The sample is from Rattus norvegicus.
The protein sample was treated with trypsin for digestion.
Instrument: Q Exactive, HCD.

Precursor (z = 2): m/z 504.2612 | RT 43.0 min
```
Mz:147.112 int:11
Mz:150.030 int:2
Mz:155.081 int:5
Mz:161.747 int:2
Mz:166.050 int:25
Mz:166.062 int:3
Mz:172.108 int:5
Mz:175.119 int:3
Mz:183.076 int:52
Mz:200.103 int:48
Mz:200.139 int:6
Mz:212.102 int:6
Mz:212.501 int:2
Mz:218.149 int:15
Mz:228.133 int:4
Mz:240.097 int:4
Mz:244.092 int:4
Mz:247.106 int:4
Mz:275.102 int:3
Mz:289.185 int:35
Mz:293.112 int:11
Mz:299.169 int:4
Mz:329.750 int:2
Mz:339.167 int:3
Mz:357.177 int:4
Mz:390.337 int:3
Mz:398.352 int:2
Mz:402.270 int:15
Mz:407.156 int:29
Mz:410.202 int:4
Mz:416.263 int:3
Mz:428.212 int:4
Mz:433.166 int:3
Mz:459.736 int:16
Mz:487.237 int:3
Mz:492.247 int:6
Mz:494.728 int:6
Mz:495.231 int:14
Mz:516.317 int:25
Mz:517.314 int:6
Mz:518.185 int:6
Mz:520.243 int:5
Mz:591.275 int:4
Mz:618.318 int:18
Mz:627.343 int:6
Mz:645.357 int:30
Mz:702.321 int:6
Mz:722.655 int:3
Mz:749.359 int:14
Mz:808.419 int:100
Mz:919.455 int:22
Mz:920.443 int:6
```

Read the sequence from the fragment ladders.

Charge 2+ and m/z 504.2612 put the neutral mass of the precursor at 1006.508 Da.

Here is the y series, read from the C-terminus and starting from water plus a proton (19.018):
y1 147.112: +128.094 = K
y2 218.149: +71.037 = A
y3 289.185: +71.036 = A
y4 402.270: +113.085 = L/I
y5 516.317: +114.047 = N
y6 645.357: +129.040 = E
y7 808.419: +163.062 = Y
The last y ion falls 199.10 short of MH+, which corresponds to tentatively A + Q, order unknown

These steps get as far as [199.10 Da]YENLAAK, leaving the gaps open. Any L could be I.

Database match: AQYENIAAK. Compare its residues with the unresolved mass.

199.10 Da is AQ, whose residues add up to 199.096.
Calculated mass 1006.508 Da; observed 1006.508 Da.

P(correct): 0.99
Peak annotations:
| m/z | ion |
|---|---|
| 147.112 | y1 |
| 172.108 | a2 |
| 183.076 | b2-NH3 |
| 200.103 | b2 |
| 200.139 | y2-H2O |
| 218.149 | y2 |
| 228.133 | int. NI |
| 244.092 | int. EN |
| 275.102 | int. YE-H2O |
| 289.185 | y3 |
| 293.112 | int. YE |
| 299.169 | int. NIA |
| 339.167 | int. ENI-H2O |
| 357.177 | int. ENI |
| 402.270 | y4 |
| 407.156 | int. YEN |
| 428.212 | int. ENIA |
| 459.736 | y8-H2O++ |
| 516.317 | y5 |
| 520.243 | int. YENI |
| 627.343 | y6-H2O |
| 645.357 | y6 |
| 808.419 | y7 |
| 919.455 | y8-NH3 |